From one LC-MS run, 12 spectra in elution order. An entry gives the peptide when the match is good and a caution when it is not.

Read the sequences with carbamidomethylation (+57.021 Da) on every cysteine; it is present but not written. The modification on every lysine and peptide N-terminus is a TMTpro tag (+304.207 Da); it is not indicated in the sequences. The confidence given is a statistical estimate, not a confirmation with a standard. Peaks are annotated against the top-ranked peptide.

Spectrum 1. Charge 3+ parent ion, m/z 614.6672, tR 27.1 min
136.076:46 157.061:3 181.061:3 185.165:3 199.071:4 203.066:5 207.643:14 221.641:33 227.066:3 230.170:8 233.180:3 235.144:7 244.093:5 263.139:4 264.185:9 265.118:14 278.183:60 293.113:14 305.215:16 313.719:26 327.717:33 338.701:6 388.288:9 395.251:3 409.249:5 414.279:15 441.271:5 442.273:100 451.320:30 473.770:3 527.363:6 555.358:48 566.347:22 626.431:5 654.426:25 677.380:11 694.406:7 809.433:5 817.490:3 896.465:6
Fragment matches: y1 +K = 451.32, y2 +D = 566.35, y3 +Q = 694.41, y4 +D = 809.43, y5 +S = 896.47, b1 +H = 442.27, b1++ = 221.64, b2 +L = 555.36, b2++ = 278.18, b3 +V = 654.43, b3++ = 327.72, b4 +Y = 817.49, b4++ = 409.25, b5++ +E = 473.77, y3-NH3 = 677.38, y3-H2O++ = 338.70, a1 = 414.28, a2 = 527.36, a3 = 626.43, internal-SD = 203.07, internal-VY-CO = 235.14, internal-DQ = 244.09, internal-VY = 263.14, internal-YE-CO = 265.12, internal-YE = 293.11, imm Y = 136.08, tag ion = 305.22
Assignment: HLVYESDQDK [confident, 99%]
Monoisotopic mass: 1840.9816 Da
Precursor error: -1.0 ppm
Precursor neutral mass: 1840.980 Da

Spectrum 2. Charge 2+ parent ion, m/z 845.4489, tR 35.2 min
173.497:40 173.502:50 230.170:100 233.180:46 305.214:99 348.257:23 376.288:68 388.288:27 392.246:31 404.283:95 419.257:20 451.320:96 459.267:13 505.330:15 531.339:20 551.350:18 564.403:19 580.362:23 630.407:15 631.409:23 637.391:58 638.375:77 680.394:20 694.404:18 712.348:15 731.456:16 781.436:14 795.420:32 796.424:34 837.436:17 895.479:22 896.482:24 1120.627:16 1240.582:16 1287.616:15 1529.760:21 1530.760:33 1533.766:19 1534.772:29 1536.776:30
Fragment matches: y1 +K = 451.32, y2 +E = 580.36, y3 +N = 694.40, y4 +S = 781.44, y5 +N = 895.48, b1 +V = 404.28, b2 +F = 551.35, b3 +E = 680.39, b4 +D = 795.42, a1 = 376.29, tag ion = 305.21, y5 isotope = 896.48
Assignment: VFEDNSNEK [confident, 99%]
Monoisotopic mass: 1688.8867 Da
Precursor error: -2.0 ppm
Precursor neutral mass: 1688.883 Da

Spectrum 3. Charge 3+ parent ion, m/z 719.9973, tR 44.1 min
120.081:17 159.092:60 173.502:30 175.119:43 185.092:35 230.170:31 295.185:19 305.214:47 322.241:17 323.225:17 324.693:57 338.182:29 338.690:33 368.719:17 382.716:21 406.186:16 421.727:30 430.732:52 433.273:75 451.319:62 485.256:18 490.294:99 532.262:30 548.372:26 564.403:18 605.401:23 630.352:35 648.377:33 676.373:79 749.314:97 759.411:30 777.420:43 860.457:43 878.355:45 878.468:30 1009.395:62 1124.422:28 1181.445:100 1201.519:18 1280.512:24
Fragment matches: y1 +R = 175.12, y2 +Y = 338.18, y4 +GH = 532.26, y6 +GC = 749.31, y7 +E = 878.36, y8 +M = 1009.40, y9 +D = 1124.42, y10 +G = 1181.45, y11 +V = 1280.51, b1 +Q = 433.27, b2 +G = 490.29, b3 +W = 676.37, b4 +T = 777.42, b5 +T = 878.47, b4-H2O = 759.41, b5-H2O = 860.46, a3 = 648.38, imm W = 159.09, tag ion = 305.21
Assignment: QGWTTVGDMEGCGHYR [confident, 99%]
Monoisotopic mass: 2156.9692 Da
Precursor error: +0.4 ppm
Precursor neutral mass: 2156.970 Da

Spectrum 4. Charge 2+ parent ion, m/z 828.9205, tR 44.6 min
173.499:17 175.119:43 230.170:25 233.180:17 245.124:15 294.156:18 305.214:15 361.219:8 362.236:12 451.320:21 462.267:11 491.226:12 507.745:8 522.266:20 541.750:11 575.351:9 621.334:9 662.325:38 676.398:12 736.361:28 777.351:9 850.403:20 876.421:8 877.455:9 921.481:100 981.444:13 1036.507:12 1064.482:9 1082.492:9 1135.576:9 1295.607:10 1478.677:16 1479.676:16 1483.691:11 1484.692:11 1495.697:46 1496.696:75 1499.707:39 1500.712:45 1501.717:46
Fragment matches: y1 +R = 175.12, y3 +VS = 361.22, y4 +T = 462.27, y5 +L = 575.35, y6 +T = 676.40, y8 +NM = 921.48, y9 +D = 1036.51, y10 +V = 1135.58, y11 +C = 1295.61, b1 +G = 362.24, b2 +C = 522.27, b3 +V = 621.33, b4 +D = 736.36, b5 +N = 850.40, b6 +M = 981.44, b7 +T = 1082.49, y2-NH3 = 245.12, b7-H2O = 1064.48, tag ion = 305.21
Assignment: GCVDNMTLTVSR [confident, 99%]
Monoisotopic mass: 1655.8296 Da
Precursor error: -1.9 ppm
Precursor neutral mass: 1655.826 Da

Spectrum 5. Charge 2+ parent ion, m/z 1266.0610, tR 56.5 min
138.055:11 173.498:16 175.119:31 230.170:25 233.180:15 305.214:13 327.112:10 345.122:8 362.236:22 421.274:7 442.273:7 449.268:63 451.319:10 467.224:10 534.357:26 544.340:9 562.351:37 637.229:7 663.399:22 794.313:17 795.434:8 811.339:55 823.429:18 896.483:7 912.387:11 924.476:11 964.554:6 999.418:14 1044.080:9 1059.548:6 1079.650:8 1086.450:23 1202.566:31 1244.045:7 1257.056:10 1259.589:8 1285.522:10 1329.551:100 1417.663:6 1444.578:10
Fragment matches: y1 +R = 175.12, y3 +YE = 467.22, y6 +PSC = 811.34, y7 +T = 912.39, y8 +S = 999.42, y9 +S = 1086.45, y11 +GW = 1329.55, y12 +D = 1444.58, b1 +G = 362.24, b2 +S = 449.27, b3 +I = 562.35, b4 +T = 663.40, b5 +C = 823.43, b6 +T = 924.48, b8 +YD = 1202.57, b9 +G = 1259.59, y6-NH3 = 794.31, b3-H2O = 544.34, a2 = 421.27, a3 = 534.36, a5 = 795.43, a6 = 896.48, precursor-H2O++ = 1257.06, internal-PSC-H2O = 327.11, internal-PSC = 345.12, internal-PSCYE = 637.23, tag ion = 305.21
Assignment: GSITCTYDGWSSTPSCYER [confident, 99%]
Monoisotopic mass: 2530.1065 Da
Precursor error: +0.4 ppm
Precursor neutral mass: 2530.107 Da

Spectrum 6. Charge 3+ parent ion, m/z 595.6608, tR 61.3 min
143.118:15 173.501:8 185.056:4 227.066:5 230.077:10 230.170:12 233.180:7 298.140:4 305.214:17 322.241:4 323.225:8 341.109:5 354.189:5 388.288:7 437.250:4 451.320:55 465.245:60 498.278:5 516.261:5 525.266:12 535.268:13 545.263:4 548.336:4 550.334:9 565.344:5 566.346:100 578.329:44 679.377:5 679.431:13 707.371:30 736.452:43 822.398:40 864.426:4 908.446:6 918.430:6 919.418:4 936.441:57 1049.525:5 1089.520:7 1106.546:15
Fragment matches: y1 +K = 451.32, y2 +D = 566.35, y3 +I = 679.43, y4 +G = 736.45, b1 +C = 465.25, b2 +L = 578.33, b3 +E = 707.37, b4 +D = 822.40, b5 +N = 936.44, b6 +L = 1049.53, b7 +G = 1106.55, y2-H2O = 548.34, b5-H2O = 918.43, b5-NH3 = 919.42, b7-NH3 = 1089.52, a1 = 437.25, a2 = 550.33, a3 = 679.38, a5 = 908.45, internal-DN = 230.08, tag ion = 305.21
Assignment: CLEDNLGIDK [confident, 99%]
Monoisotopic mass: 1783.9635 Da
Precursor error: -1.7 ppm
Precursor neutral mass: 1783.961 Da

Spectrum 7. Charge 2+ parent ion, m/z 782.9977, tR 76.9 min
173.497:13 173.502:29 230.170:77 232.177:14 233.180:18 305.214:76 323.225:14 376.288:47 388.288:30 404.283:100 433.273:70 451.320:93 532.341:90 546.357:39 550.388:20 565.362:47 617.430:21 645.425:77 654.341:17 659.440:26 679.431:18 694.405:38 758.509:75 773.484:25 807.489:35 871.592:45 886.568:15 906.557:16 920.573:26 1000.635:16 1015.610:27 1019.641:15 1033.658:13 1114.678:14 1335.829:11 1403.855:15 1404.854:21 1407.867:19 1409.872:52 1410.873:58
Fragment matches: y1 +K = 451.32, y2 +N = 565.36, y3 +E = 694.41, y4 +I = 807.49, y5 +L = 920.57, y6 +I = 1033.66, b1 +V = 404.28, b2 +Q = 532.34, b3 +I = 645.43, b4 +L = 758.51, b5 +I = 871.59, b6 +E = 1000.64, b7 +N = 1114.68, a1 = 376.29, a3 = 617.43, tag ion = 305.21
Assignment: VQILIENK [tentative, 50%] / VQILLENK [tentative, 50%]
Mass alone cannot separate the I and L versions.
Precursor neutral mass: 1563.981 Da

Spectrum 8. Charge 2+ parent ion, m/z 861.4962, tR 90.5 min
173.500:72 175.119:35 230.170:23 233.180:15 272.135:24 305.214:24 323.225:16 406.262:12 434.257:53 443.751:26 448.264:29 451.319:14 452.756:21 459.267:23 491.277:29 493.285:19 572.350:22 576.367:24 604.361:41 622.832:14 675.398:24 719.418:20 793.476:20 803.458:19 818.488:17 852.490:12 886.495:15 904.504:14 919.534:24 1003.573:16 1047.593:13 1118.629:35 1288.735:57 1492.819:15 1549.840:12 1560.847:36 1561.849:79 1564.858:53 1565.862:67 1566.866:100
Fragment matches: y1 +R = 175.12, y4 +GLN = 459.27, y5 +L = 572.35, y6 +F = 719.42, y7 +V = 818.49, y8 +T = 919.53, y9 +Q = 1047.59, y10 +A = 1118.63, y12 +GI = 1288.74, b1 +E = 434.26, b2 +G = 491.28, b3 +I = 604.36, b4 +A = 675.40, b5 +Q = 803.46, b6 +T = 904.50, b7 +V = 1003.57, y2-NH3 = 272.14, b6-H2O = 886.50, a1 = 406.26, a3 = 576.37, precursor-H2O++ = 852.49, tag ion = 305.21
Assignment: EGIAQTVFLGLNR [confident, 99%]
Monoisotopic mass: 1720.9797 Da
Precursor error: -1.1 ppm
Precursor neutral mass: 1720.978 Da

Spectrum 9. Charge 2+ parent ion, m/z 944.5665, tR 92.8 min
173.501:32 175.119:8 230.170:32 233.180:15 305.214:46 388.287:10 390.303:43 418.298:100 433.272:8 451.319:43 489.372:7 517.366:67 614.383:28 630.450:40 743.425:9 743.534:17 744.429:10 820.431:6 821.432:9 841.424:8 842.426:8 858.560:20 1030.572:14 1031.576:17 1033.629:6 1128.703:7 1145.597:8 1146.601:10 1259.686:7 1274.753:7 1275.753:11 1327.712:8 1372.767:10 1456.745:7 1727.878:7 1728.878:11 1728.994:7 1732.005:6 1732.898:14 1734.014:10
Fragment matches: y1 +K = 451.32, y2 +Y = 614.38, y3 +E = 743.43, y6 +SSL = 1030.57, y7 +D = 1145.60, b1 +I = 418.30, b2 +V = 517.37, b3 +L = 630.45, b4 +L = 743.53, b5 +D = 858.56, b9 = 1274.75, a1 = 390.30, a2 = 489.37, tag ion = 305.21, y6 isotope = 1031.58, y7 isotope = 1146.60
Assignment: IVLLDSSLEYK [confident, 99%]
Monoisotopic mass: 1887.1214 Da
Precursor error: -1.6 ppm
Precursor neutral mass: 1887.118 Da

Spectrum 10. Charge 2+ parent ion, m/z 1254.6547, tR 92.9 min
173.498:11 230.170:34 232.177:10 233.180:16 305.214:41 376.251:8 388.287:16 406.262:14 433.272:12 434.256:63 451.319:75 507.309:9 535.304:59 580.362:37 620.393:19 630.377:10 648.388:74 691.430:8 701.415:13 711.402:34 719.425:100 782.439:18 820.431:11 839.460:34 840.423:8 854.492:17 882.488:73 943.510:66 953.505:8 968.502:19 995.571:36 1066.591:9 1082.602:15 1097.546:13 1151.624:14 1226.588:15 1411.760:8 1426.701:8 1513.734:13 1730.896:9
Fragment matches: y1 +K = 451.32, y2 +E = 580.36, y3 +M = 711.40, y4 +A = 782.44, y5 +G = 839.46, y6 +E = 968.50, y7 +E = 1097.55, y8 +E = 1226.59, y10 +SL = 1426.70, y11 +S = 1513.73, b1 +E = 434.26, b2 +T = 535.30, b3 +L = 648.39, b4 +A = 719.43, b5 +Y = 882.49, b6 +L = 995.57, b7 +S = 1082.60, b10 +SLE = 1411.76, b3-H2O = 630.38, b4-H2O = 701.42, b8-H2O = 1151.62, a1 = 406.26, a2 = 507.31, a3 = 620.39, a4 = 691.43, a5 = 854.49, tag ion = 305.21
Assignment: ETLAYLSSLEEEGAMEK [confident, 99%]
Monoisotopic mass: 2507.2962 Da
Precursor error: -0.5 ppm
Precursor neutral mass: 2507.295 Da

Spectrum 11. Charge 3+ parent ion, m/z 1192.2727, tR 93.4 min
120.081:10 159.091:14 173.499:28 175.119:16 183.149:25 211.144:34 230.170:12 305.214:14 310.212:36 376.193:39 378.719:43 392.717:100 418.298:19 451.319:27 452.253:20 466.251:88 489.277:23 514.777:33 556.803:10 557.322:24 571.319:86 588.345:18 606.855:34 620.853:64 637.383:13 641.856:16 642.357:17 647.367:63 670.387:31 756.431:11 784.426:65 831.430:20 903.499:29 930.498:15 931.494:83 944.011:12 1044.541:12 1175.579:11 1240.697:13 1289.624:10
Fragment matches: y1 +R = 175.12, y3 +SN = 376.19, y4 +I = 489.28, y5 +V = 588.35, y7 +NE = 831.43, y8 +V = 930.50, y9 +N = 1044.54, y10 +M = 1175.58, y11 +N = 1289.62, b1 +L = 418.30, b3 +ND = 647.37, b4 +H = 784.43, b4++ = 392.72, b5 +F = 931.49, b5++ = 466.25, b6++ +P = 514.78, b7++ +L = 571.32, b8 +V = 1240.70, b8++ = 620.85, b9++ +V = 670.39, a4 = 756.43, a5 = 903.50, internal-PL-CO = 183.15, internal-PL = 211.14, internal-PLV = 310.21, imm F = 120.08, imm W = 159.09, tag ion = 305.21
Assignment: LNDHFPLVVWQTGSGTQTNMNVNEVISNR [confident, 99%]
Monoisotopic mass: 3573.7959 Da
Precursor error: +0.1 ppm
Precursor neutral mass: 3573.796 Da

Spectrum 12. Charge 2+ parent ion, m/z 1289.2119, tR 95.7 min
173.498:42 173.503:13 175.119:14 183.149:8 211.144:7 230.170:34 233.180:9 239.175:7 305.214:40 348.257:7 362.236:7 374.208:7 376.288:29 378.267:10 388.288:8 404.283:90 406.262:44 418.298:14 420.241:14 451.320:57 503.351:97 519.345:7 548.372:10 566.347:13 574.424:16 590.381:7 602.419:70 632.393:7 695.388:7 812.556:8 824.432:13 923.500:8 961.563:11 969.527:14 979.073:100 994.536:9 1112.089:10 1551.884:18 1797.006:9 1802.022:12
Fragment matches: y1 +K = 451.32, y2 +D = 566.35, y3 +E = 695.39, y4 +E = 824.43, y5 +V = 923.50, y6 +A = 994.54, b1 +V = 404.28, b2 +V = 503.35, b3 +V = 602.42, b5 +PI = 812.56, a1 = 376.29, a3 = 574.42, internal-PI-CO = 183.15, internal-PI = 211.14, internal-PIY = 374.21, tag ion = 305.21
Assignment: VVVPIYCTSFLAVEEDK [confident, 99%]
Monoisotopic mass: 2576.4057 Da
Precursor error: +1.4 ppm
Precursor neutral mass: 2576.409 Da

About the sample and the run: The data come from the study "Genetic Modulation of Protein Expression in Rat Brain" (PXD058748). The specimen is from Rattus norvegicus. Sample details: material: whole brain. Digestion was done with trypsin. The measurements used Orbitrap Fusion as the mass spectrometer and HCD for fragmentation.